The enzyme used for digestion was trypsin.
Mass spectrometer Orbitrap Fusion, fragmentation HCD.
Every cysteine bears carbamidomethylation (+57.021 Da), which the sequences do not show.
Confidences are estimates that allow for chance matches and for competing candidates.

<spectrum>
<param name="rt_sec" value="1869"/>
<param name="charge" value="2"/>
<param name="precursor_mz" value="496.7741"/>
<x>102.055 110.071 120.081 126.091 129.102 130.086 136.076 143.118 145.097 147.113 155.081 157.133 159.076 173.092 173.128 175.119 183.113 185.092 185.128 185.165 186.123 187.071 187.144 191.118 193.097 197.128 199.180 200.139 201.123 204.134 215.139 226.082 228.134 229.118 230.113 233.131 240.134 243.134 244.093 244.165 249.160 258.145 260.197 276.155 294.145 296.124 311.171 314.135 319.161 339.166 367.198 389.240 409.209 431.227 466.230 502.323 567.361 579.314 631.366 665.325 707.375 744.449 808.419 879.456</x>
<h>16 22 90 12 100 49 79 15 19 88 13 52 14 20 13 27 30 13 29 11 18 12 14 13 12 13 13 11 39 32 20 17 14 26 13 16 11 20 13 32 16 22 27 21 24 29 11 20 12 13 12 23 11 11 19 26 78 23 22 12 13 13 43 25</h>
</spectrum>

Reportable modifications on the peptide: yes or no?
Negative.

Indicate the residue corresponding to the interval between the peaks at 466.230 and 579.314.
The gap is 113.084, which matches leucine or isoleucine (L/I), residue mass 113.084.

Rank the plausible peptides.
LATQLFGDK
Match confidence: 99%

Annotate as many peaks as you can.
129.102: y1-H2O, 120.081: F immonium, 147.113: y1, 157.133: a2, 130.086: y1-NH3, 808.419: y7, 185.128: b2, 879.456: y8, 579.314: y5, 466.230: y4, 707.375: y6, 319.161: y3, 431.227: y8-H2O 2+

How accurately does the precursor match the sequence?
The error is -0.2 ppm relative to the theoretical m/z of 496.7742.